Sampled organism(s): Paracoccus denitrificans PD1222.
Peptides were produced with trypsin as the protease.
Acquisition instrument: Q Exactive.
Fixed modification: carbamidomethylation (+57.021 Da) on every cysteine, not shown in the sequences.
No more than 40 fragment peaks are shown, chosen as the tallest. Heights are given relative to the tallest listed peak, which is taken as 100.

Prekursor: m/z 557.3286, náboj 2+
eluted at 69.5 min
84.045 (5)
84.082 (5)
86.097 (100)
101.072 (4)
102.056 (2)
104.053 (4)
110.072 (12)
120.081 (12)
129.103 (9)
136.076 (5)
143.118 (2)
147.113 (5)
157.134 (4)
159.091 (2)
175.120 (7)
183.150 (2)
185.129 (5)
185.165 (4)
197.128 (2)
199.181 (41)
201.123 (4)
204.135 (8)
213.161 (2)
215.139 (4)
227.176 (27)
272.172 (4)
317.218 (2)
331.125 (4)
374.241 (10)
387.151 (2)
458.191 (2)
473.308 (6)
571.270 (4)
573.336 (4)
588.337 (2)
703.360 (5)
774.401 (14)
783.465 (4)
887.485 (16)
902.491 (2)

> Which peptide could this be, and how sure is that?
{"LLIADDVGIGK": "99%"}

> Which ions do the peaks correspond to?
imm. L/I: 86.097
a2: 199.181
b2: 227.176
y9: 887.485
y8: 774.401
y4: 374.241
y1-H2O: 129.103
y2: 204.135
y5: 473.308
y7: 703.360
IA internal: 185.129
y1: 147.113
imm. K-NH3: 84.082
IA-CO internal: 157.134
DDVG internal: 387.151
y6: 588.337
y3: 317.218

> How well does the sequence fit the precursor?
Theoretical m/z = 557.3293, thus error = -1.3 ppm.

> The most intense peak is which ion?
The ion imm. L/I accounts for m/z 86.097: the immonium ion of leucine or isoleucine.

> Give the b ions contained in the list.
b2.

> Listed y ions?
y1, y2, y3, y4, y5, y6, y7, y8 and y9.